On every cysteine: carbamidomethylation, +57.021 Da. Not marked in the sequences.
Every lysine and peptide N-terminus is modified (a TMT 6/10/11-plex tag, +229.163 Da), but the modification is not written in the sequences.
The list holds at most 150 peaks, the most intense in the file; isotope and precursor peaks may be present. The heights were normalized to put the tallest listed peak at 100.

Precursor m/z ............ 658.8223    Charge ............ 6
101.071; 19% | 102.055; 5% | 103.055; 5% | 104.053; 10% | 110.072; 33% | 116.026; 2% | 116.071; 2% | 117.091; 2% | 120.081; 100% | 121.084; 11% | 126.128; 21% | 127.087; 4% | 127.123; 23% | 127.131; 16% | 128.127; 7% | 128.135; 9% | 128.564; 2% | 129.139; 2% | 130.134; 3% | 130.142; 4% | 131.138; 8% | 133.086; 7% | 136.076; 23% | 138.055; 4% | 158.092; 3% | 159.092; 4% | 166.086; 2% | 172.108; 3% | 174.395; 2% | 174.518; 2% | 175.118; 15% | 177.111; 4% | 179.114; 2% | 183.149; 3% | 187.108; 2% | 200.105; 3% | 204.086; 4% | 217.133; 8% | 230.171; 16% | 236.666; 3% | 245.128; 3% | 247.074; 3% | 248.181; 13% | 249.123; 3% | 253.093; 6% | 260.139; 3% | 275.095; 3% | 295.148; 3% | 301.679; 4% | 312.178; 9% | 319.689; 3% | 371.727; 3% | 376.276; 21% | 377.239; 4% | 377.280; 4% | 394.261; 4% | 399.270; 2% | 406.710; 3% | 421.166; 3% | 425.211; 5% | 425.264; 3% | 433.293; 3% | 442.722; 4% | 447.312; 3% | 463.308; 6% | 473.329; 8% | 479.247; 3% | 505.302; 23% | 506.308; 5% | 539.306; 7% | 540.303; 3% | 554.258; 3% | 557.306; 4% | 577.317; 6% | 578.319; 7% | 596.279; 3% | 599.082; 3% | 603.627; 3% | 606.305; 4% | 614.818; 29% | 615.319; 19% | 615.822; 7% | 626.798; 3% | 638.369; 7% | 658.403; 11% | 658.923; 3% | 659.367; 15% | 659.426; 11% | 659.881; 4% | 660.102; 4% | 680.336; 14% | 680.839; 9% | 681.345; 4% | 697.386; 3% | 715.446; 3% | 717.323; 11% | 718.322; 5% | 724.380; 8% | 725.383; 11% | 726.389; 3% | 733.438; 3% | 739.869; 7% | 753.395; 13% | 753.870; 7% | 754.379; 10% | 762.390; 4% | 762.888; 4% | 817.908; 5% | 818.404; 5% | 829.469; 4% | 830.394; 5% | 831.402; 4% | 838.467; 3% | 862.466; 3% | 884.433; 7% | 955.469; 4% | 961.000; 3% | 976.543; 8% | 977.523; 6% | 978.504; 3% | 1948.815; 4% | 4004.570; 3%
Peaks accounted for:
immonium F 120.081
immonium H 110.072
b8++ 614.818
tag reporter 127.123
b2+ 505.302
tag reporter 126.128
b8++ isotope 615.319
immonium Q 101.071
tag reporter 127.131
whole tag 230.171
y1+ 175.118
b9++ 680.336
y6+ 753.395
immonium F isotope 121.084
immonium M 104.053
tag reporter 128.135
y2+ 312.178
b9++ isotope 680.839
tag reporter 131.138
internal PF-CO 217.133
b6+ 976.543
tag reporter 128.127
b8++ 2nd isotope 615.822
y4+ 539.306
y7+ 884.433
y5+ 638.369
b10++ 753.870
internal HD 253.093
b11++ 817.908
b2+ isotope 506.308
b11++ isotope 818.404
y10++ 606.305
b5+ 829.469
y8+ 955.469
y7++ 442.722
b1+ 377.239
tag reporter 130.142
b7++ 557.306
b9++ 2nd isotope 681.345
y2-NH3+ 295.148
internal PF 245.128
tag reporter 130.134
y1-NH3+ 158.092
internal DM 247.074
y3+ 425.264
b4+ 715.446
y5++ 319.689
tag reporter 129.139
Best candidate: FQPLNFHDMFQPFFDM[Oxidation]IHQAQQAMDVNLHR
Reliability: 0.98
Elemental formula: C176[13C]4H260N47[15N]O47S3
Error: +5.2 ppm
Bond coverage: 19 of 29
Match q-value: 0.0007
Order not fixed by the main ion series: P3-L4, P12-A20

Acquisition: This sample is of Canis lupus familiaris origin. The sample: material: cerebrospinal fluid; multiplexed groups: intervertebral disc herniation and healthy control, with pooled internal standard. Cleavage enzyme: trypsin. The mass spectrometer used for acquisition was Q Exactive Plus.